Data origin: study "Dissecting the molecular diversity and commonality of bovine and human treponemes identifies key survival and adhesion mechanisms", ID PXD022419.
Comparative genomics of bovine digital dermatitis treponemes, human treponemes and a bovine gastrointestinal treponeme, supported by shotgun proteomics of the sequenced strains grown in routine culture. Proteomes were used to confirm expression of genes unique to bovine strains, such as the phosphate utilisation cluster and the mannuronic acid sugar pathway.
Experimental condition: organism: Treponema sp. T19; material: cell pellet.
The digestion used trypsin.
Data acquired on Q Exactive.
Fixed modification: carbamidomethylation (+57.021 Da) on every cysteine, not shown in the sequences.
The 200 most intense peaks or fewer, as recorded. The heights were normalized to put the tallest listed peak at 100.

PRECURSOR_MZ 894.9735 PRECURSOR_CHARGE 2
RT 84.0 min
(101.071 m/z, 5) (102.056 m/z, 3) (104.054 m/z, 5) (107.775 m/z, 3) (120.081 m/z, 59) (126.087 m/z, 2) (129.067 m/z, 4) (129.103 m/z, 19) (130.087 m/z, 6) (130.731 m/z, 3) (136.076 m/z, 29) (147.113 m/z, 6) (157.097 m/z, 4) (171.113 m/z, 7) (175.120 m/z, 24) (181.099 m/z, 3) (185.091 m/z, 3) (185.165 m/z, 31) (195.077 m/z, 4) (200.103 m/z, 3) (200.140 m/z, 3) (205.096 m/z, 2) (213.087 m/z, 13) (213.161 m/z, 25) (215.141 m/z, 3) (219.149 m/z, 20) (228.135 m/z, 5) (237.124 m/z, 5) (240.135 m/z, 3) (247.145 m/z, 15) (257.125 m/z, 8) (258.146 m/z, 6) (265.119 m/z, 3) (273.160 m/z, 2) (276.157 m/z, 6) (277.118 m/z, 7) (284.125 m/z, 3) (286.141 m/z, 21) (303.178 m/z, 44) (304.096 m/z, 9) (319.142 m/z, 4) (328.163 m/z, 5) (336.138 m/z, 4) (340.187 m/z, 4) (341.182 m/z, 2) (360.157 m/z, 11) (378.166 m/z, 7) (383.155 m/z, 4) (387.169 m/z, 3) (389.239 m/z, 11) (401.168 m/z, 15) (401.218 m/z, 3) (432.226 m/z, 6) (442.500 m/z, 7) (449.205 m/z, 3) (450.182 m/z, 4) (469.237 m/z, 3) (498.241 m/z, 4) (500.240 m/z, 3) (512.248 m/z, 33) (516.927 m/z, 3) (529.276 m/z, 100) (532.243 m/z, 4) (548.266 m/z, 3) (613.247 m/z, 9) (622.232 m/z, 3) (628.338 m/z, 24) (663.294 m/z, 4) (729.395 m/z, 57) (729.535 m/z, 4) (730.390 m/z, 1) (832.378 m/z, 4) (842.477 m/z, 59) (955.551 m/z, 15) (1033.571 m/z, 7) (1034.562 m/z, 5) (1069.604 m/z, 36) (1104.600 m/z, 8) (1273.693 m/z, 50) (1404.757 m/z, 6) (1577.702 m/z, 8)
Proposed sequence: VLGDMGFNIITVPEQR
Conf.: 85%
Other candidates: VLGDMGFNILTVPEQR (prob. 10%)
PTMs: none
Theoretical neutral mass: 1787.9240 Da
Mass error: +4.7 ppm
Backbone bonds with an ion: 10 of 15
Residues the ladder does not order: V1-L2, G3-M5, G6-F7, N8-I9
Ions assigned, assuming the first:
529.276 → y4
842.477 → y7
120.081 → F immonium
729.395 → y6
1273.693 → y11
303.178 → y2
1069.604 → y9
512.248 → y4-NH3
185.165 → a2
213.161 → b2
175.120 → y1
628.338 → y5
286.141 → internal LGD
304.096 → internal GDM
171.113 → internal LG
432.226 → y3
101.071 → Q immonium
228.135 → internal NI
104.054 → M immonium
336.138 → internal MGF
498.241 → b5-H2O
319.142 → internal GFN
450.182 → internal MGFN
200.140 → internal NI-CO
215.141 → internal IT
102.056 → E immonium
205.096 → internal GF